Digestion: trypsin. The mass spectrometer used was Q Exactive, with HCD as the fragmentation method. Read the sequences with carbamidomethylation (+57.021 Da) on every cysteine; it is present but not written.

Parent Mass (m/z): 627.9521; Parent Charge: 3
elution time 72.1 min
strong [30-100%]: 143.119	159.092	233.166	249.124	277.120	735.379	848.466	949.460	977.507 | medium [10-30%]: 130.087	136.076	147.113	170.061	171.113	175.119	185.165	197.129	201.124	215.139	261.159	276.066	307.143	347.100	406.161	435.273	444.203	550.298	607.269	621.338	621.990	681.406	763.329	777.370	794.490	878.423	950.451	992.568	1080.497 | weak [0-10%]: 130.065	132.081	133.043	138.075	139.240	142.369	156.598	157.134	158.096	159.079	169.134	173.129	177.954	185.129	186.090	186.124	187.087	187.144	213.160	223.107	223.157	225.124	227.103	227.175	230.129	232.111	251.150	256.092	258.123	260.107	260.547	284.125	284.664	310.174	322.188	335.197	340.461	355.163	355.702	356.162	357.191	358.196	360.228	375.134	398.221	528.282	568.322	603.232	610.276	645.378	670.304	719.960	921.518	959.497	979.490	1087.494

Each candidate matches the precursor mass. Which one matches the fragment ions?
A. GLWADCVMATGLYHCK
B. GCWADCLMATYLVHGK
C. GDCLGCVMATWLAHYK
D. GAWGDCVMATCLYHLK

A = GLWADCVMATGLYHCK. Matched fragment ions of the b and y series: 12 for A, 1 for B, 2 for C and 1 for D.

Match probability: 99%
Identified fragments: y1-NH3 = 130.09, imm(C(cam)) = 133.04, imm(Y) = 136.08, a2 = 143.12, y1 = 147.11, imm(W) = 159.09, b2 = 171.11, y2 = 307.14, int(ADC) = 347.10, b3 = 357.19, int(DCV) = 375.13, y3 = 444.20, y4 = 607.27, y11^2 = 670.30, y13^2 = 763.33, y6 = 777.37, y7 = 878.42, y8 = 949.46, y9 = 1080.50